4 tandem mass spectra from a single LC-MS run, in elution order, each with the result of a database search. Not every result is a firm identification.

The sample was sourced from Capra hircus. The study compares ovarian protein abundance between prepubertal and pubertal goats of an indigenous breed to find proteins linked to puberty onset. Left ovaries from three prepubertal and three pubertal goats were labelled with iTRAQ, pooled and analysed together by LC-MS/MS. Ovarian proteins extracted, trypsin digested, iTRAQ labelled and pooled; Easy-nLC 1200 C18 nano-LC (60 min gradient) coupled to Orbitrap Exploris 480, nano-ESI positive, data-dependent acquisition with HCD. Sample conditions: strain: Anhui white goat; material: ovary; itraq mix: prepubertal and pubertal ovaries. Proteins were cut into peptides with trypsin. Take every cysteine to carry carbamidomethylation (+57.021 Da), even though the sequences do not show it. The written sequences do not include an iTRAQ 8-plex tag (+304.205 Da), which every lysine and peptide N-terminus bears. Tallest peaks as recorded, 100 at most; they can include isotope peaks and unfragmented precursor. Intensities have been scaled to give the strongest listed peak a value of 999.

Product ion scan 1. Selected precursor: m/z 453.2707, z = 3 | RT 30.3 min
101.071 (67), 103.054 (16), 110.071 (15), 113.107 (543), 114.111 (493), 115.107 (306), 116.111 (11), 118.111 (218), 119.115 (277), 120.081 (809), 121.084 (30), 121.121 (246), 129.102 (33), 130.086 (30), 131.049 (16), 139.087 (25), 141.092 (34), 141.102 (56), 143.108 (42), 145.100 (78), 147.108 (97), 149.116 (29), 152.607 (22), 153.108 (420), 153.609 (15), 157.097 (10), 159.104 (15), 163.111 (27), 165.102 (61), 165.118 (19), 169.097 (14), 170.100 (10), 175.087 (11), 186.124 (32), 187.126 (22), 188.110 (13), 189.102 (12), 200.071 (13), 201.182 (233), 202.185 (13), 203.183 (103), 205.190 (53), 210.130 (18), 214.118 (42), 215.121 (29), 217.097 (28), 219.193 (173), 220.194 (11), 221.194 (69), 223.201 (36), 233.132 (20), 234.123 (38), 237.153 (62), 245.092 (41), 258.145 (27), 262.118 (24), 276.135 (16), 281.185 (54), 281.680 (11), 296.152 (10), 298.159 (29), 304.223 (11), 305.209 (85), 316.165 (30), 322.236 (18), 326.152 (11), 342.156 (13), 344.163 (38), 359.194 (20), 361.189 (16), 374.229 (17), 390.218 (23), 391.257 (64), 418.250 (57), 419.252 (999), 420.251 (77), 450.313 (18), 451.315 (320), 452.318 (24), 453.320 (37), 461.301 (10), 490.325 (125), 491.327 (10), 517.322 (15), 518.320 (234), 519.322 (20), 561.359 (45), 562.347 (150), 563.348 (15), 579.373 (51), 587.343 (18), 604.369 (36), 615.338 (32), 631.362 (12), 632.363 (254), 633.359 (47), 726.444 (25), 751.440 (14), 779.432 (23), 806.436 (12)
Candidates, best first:
* NVGGGAFK: 35%
Peaks accounted for:
- 451.32: y1
- 726.44: y4
- 419.25: b1
- 518.32: b2
- 632.36: b4
- 615.34: b4-NH3
- 391.26: a1
- 490.33: a2
- 604.37: a4
- 129.10: internal-VG-CO
- 157.10: internal-VG
- 214.12: internal-VGG
- 305.21: intact tag
- 113.11: reporter ion
- 114.11: reporter ion
- 115.11: reporter ion
- 116.11: reporter ion
- 118.11: reporter ion
- 119.12: reporter ion
- 121.12: reporter ion
- 420.25: b1 M+1
- 452.32: y1 M+1
- 491.33: a2 M+1
- 519.32: b2 M+1

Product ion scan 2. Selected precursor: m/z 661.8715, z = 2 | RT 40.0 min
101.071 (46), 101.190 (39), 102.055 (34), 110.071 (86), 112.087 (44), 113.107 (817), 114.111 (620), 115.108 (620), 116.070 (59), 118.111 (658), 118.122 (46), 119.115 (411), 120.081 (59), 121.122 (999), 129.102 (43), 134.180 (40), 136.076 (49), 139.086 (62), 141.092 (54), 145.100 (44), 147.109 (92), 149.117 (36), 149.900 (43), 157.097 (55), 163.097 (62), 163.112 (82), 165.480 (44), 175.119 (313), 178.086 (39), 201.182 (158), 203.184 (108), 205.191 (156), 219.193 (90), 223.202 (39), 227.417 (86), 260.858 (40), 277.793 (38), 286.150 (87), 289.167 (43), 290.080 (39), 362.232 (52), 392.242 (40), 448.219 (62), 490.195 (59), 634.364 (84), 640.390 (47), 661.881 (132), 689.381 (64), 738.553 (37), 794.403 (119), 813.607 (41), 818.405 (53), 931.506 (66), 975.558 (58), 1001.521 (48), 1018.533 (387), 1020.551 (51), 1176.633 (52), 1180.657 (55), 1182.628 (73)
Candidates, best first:
* SLECIIQR: 85%
Peaks accounted for:
- 175.12: y1
- 689.38: y5
- 818.41: y6
- 931.51: y7
- 392.24: b1
- 634.36: b3
- 794.40: b4
- 1020.55: b6
- 286.15: y2-NH3
- 101.07: imm Q
- 102.06: imm E
- 112.09: imm R-NH3
- 113.11: reporter ion
- 114.11: reporter ion
- 115.11: reporter ion
- 118.11: reporter ion
- 118.12: reporter ion
- 119.12: reporter ion
- 121.12: reporter ion

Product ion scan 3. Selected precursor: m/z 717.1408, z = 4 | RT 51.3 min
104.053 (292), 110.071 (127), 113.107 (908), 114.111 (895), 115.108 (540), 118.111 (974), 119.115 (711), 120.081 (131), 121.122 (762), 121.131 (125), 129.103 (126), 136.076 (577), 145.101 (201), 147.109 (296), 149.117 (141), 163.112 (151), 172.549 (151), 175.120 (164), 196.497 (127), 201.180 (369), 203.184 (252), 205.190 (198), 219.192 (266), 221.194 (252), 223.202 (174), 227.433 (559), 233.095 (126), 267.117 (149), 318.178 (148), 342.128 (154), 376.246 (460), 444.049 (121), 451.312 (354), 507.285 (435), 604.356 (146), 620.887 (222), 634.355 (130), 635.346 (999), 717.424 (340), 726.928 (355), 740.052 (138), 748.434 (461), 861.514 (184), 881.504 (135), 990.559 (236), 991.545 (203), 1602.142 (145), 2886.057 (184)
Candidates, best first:
* AMQIIEMYEPDEDLKK: 99%
Peaks accounted for:
- 451.31: y1
- 620.89: y5++
- 726.93: y7++
- 376.25: b1
- 507.29: b2
- 635.35: b3
- 748.43: b4
- 861.51: b5
- 990.56: b6
- 342.13: internal-EPD
- 104.05: imm M
- 136.08: imm Y
- 113.11: reporter ion
- 114.11: reporter ion
- 115.11: reporter ion
- 118.11: reporter ion
- 119.12: reporter ion
- 121.12: reporter ion

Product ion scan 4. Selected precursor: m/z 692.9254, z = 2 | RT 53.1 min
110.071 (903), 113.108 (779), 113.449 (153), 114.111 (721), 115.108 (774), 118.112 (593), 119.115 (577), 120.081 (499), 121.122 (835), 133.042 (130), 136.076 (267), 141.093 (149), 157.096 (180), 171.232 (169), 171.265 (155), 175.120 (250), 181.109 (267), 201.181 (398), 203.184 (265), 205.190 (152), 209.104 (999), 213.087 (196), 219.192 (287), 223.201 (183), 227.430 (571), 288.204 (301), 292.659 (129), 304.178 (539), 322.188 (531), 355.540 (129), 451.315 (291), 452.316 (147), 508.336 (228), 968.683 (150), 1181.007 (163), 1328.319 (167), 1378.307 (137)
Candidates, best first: no reliable match